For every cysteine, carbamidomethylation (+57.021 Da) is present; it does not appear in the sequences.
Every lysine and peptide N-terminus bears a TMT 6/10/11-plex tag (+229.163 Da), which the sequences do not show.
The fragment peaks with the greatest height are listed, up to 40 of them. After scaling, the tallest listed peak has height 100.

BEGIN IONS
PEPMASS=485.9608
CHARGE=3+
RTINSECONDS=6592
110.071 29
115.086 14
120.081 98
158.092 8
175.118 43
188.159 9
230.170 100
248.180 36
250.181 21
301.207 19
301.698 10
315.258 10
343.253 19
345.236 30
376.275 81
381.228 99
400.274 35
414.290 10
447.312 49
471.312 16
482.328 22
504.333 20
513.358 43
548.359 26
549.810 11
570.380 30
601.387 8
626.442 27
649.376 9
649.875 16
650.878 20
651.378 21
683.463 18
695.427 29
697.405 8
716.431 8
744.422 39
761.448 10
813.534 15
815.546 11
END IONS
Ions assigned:
376.275,y1+ +K
447.312,y2+ +A
548.359,y3+ +T
695.427,y4+ +F
343.253,b1+ +L
250.181,b2++ +R
761.448,b4+ +FD
381.228,b4++
482.328,b2-NH3+
744.422,b4-NH3+
315.258,a1+
120.081,Imm-F
230.170,cleaved tag
Suggested sequence: LRFDFTAK - 0.99
Modifications: only the fixed ones; Elemental formula: C63[13C]8H112N14[15N]2O16; Share of listed intensity explained: 54%; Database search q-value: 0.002; From protein: Alanine--tRNA ligase, cytoplasmic (Aars1, Q8BGQ7); Residues: 634-641; Species: Mus musculus; Neutral mass: 1454.861 Da; Order not shown by the fragments: F3-D4

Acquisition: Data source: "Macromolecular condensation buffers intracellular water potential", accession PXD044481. The origin of the sample is Mus musculus. Conditions of this sample: material: primary lung fibroblasts; tmt channels: control, hypoosmotic, hyperosmotic, low temperature, high temperature (duplicates) mixed in one run. Protease used: trypsin. Spectra were acquired by HCD fragmentation; the instrument was Q Exactive.